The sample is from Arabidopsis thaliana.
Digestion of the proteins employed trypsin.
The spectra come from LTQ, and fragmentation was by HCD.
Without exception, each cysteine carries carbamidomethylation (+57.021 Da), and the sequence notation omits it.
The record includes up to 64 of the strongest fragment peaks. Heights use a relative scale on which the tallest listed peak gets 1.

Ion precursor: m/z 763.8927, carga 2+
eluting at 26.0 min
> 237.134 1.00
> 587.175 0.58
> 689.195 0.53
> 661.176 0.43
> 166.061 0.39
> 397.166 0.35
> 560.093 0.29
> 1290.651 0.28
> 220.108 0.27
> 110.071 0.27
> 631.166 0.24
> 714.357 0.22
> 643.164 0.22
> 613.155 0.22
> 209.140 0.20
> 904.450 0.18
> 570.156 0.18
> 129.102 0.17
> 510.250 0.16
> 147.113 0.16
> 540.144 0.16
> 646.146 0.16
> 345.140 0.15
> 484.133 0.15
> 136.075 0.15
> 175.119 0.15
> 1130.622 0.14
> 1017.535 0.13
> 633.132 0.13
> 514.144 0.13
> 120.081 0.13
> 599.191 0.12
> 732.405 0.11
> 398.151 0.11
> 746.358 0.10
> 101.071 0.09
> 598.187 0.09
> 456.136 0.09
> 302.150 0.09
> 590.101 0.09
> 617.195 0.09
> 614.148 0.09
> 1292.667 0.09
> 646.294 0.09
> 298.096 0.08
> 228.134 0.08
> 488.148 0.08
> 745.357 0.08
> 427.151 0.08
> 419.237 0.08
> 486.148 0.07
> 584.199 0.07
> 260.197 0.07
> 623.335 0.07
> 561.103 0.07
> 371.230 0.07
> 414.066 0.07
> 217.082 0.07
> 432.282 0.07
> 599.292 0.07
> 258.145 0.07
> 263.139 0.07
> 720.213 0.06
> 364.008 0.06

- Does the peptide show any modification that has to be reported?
  Modifications to report: none.

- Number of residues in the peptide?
  Its length is 13 residues.

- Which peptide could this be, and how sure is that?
  1) VHCLLGDYHTALK (0.99)

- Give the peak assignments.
  imm(H): 110.071
y1-H2O: 129.102
imm(Y): 136.075
y1: 147.113
a2: 209.140
b2: 237.134
y2: 260.197
b3: 397.166
y4: 432.282
b4: 510.250
b5: 623.335
y12(2+): 714.357
y6: 732.405
y8: 904.450
y9: 1017.535
y10: 1130.622
y11: 1290.651

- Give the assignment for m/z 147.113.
  m/z 147.113 is identified as y1, representing the last residue (K), charge 1+.

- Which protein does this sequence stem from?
  Eukaryotic translation initiation factor 3 subunit L (Q8H152), residues 233 to 245; it is shared, with other genes numbering 7.

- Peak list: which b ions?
  b2, b3, b4 and b5.